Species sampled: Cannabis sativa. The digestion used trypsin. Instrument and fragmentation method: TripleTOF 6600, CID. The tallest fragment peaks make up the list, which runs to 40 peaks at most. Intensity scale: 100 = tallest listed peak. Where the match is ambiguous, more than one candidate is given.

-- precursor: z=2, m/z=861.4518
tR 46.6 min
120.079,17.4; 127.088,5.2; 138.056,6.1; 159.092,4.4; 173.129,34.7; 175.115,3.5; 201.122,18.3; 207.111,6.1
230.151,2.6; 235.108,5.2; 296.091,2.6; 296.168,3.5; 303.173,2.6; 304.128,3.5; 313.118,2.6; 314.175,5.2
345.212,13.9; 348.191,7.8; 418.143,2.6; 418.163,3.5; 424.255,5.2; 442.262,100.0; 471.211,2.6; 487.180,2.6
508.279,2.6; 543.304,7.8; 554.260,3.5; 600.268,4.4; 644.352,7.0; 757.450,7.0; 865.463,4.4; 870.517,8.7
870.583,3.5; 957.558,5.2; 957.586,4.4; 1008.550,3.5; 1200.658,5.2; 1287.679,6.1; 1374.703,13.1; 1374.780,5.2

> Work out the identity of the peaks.
120.079 = immonium F | 173.129 = a(2) | 201.122 = b(2) | 207.111 = internal FS-CO | 230.151 = y(2)-H2O | 235.108 = internal FS | 345.212 = y(3) | 348.191 = b(3) | 424.255 = y(4)-H2O | 442.262 = y(4) | 543.304 = y(5) | 644.352 = y(6) | 757.450 = y(7) | 870.517 = y(8) | 957.558 = y(9) | 1200.658 = y(11) | 1287.679 = y(12) | 1374.703 = y(13)

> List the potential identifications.
SIFSSDQSLLTTPPTK (confidence 99%)

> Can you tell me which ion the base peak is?
The annotation at m/z 442.262 is y(4), which stands for the last 4 residues (PPTK), charge 1+.

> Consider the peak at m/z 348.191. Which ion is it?
The ion b(3) accounts for m/z 348.191: the first 3 residues (SIF), charge 1+.

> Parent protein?
Peroxidase (LOC115723402, A0A803NKV4), residues 262 to 277; number of other genes with the same peptide: 2.

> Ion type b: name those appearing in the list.
b2 and b3.